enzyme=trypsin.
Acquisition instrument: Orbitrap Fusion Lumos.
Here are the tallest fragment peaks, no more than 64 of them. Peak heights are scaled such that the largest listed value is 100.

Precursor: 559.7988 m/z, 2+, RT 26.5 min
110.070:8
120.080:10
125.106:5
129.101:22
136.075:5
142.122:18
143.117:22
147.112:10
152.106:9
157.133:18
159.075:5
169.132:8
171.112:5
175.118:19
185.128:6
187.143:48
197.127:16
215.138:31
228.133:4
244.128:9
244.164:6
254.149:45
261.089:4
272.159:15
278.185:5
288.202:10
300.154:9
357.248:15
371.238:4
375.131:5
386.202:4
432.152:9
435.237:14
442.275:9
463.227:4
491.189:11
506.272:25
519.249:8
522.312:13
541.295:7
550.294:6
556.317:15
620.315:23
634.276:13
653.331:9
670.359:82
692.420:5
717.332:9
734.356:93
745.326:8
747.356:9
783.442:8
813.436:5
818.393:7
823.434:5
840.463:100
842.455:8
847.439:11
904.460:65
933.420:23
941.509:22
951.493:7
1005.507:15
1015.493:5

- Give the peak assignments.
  {"175.118": "y1", "288.202": "y2", "435.237": "y3", "506.272": "y4", "620.315": "y5", "734.356": "y6", "847.439": "y7", "904.460": "y8", "1005.507": "y9", "215.138": "b2", "272.159": "b3", "371.238": "y3-CH4SO", "442.275": "y4-CH4SO", "556.317": "y5-CH4SO", "670.359": "y6-CH4SO", "717.332": "y6-NH3", "783.442": "y7-CH4SO", "840.463": "y8-CH4SO", "941.509": "y9-CH4SO", "197.127": "b2-H2O", "254.149": "b3-H2O", "187.143": "a2", "244.164": "a3", "143.117": "internal GI-CO", "159.075": "internal TG", "171.112": "internal GI", "228.133": "internal IN", "386.202": "internal TGIN"}

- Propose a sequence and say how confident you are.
  LTGINNAM(ox)LR - very high, 99%

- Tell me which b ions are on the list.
  b2 and b3.

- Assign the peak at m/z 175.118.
  Assignment for m/z 175.118: y1, i.e. the last residue (R), charge 1+.

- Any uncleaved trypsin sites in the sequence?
  Zero.